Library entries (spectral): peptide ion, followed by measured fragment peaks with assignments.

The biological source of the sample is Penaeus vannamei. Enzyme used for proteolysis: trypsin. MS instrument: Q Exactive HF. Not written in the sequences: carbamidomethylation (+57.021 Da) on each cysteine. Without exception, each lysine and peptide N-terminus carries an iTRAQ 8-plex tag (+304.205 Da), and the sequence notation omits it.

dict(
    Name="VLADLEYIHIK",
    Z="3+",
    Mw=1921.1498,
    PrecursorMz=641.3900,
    msms=[(102.0552, 121, "immonium E"), (110.0714, 897, "immonium H"), (130.0653, 66), (136.0756, 738, "immonium Y"), (143.1007, 125), (145.0992, 232), (147.1096, 72), (159.0912, 163), (163.1107, 147), (169.0967, 115), (175.1194, 83), (201.1821, 440), (203.1835, 88), (219.1924, 390), (221.1940, 81), (223.1551, 183, "int IH-CO"), (229.1187, 66, "int DL"), (251.1497, 180, "int IH"), (253.0788, 271), (300.1558, 97, "int LAD"), (305.2094, 199, "tag ion"), (323.2180, 77), (351.2330, 409, "y3++"), (404.2784, 411, "b1"), (418.2929, 76), (451.3150, 1000, "y1"), (483.2751, 83), (517.3631, 154, "b2"), (564.3995, 497, "y2"), (588.3990, 112, "b3"), (681.3704, 113), (701.4590, 403, "y3"), (703.4266, 433, "b4"), (709.3638, 263), (814.5515, 79), (816.5121, 183, "b5"), (822.4492, 107), (945.5536, 506, "b6"), (1108.6156, 267, "b7"), (1221.7030, 102, "b8")]
)
How sure: near certain, 99%

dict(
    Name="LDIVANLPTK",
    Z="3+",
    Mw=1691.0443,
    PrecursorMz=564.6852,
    msms=[(136.0757, 46), (139.0862, 88), (141.0929, 108), (147.1096, 103), (149.1161, 87), (158.0804, 54), (163.0969, 68), (171.1125, 87, "int VA"), (175.1185, 58), (186.0868, 135, "int AN"), (199.1076, 54, "int PT"), (200.1394, 50), (201.1833, 47), (203.1831, 158), (205.1903, 104), (219.1923, 54), (221.1936, 204), (223.2002, 141), (253.0782, 55), (285.1547, 45, "int VAN"), (305.2057, 128), (323.7032, 80), (325.2093, 417, "y3++"), (373.2372, 154, "y4-NH3++"), (408.7538, 43), (418.2894, 197, "b1"), (451.3114, 381, "y1"), (522.3190, 95), (533.3166, 606, "b2"), (552.3585, 359, "y2"), (562.3439, 108), (618.4015, 57, "a3"), (631.4022, 69, "y3-H2O"), (646.4005, 797, "b3"), (649.4113, 1000, "y3"), (651.4071, 48), (745.4695, 414, "b4"), (816.5063, 296, "b5"), (930.5491, 526, "b6"), (1043.6345, 53, "b7")]
)
How sure: near certain, 99%

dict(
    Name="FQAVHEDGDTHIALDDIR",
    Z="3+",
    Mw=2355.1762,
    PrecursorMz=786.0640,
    msms=[(110.0716, 642, "immonium H"), (136.0757, 205), (139.0866, 91), (141.0934, 135), (145.0993, 89), (147.1099, 138), (149.1166, 70), (156.0773, 62), (157.0973, 97), (159.1042, 85), (160.0877, 58), (175.1191, 273, "y1"), (201.1820, 195), (203.1835, 174), (205.1903, 91), (219.1929, 160), (221.1941, 135), (223.2005, 86), (227.1147, 99), (239.1143, 61, "int TH"), (253.0789, 62), (288.2029, 1000, "y2"), (305.2074, 155), (323.2183, 84), (403.2296, 83, "y3"), (404.2791, 119), (451.3152, 180), (452.2685, 91), (580.3341, 110, "b2"), (651.3705, 219, "b3"), (652.3192, 63, "b9++"), (702.3789, 260, "y6"), (743.4490, 109), (750.4418, 198, "b4"), (757.3678, 108), (769.4227, 122), (771.3665, 91, "b11++"), (815.4647, 179, "y7"), (952.5229, 57, "y8"), (1053.5959, 66)]
)
How sure: near certain, 99%